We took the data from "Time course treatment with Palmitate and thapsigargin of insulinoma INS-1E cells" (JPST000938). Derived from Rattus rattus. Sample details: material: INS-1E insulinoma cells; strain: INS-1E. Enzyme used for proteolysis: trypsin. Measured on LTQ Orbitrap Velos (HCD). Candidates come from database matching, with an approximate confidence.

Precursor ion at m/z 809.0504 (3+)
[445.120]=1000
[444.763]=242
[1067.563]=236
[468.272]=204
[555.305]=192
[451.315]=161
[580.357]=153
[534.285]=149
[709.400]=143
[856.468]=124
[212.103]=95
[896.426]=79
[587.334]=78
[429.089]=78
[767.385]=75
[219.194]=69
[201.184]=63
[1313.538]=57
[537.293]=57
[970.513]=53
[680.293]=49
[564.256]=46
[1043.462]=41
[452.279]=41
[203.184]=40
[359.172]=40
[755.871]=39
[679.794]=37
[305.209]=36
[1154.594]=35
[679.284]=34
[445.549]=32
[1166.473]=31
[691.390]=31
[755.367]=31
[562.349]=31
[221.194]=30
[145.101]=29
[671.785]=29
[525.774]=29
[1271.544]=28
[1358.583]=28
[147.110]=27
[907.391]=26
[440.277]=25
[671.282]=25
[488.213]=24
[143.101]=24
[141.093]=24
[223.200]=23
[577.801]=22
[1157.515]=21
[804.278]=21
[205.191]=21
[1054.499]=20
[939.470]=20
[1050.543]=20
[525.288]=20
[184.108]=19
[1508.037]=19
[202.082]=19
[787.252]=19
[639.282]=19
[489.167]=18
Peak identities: 184.11 = internal PN-CO; 202.08 = internal NS; 212.10 = internal PN; 305.21 = tag ion; 359.17 = internal PNF; 440.28 = a1+; 451.32 = y1+; 468.27 = b1+; 488.21 = internal PNFE; 489.17 = internal PDEM(+15.99); 525.77 = y6-NH3++; 534.29 = y6++; 537.29 = b2-H2O+; 555.31 = b2+; 562.35 = y2-H2O+; 577.80 = y7++; 580.36 = y2+; 691.39 = y3-H2O+; 709.40 = y3+; 767.39 = b4+; 856.47 = y4+; 896.43 = b5+; 970.51 = y5+; 1043.46 = b6+; 1050.54 = y6-NH3+; 1067.56 = y6+; 1154.59 = y7+; 1271.54 = b8+; 1358.58 = b9+
Possible sequences:
#1 (+304.21)-YSPDEM(+15.99)NNSPNFEEK(+304.21) (99%)
Bond coverage: 12 of 14
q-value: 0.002
Source protein: Gse1 coiled-coil protein (Gse1, A0A8I6AG34)
Neutral mass: 2424.129 Da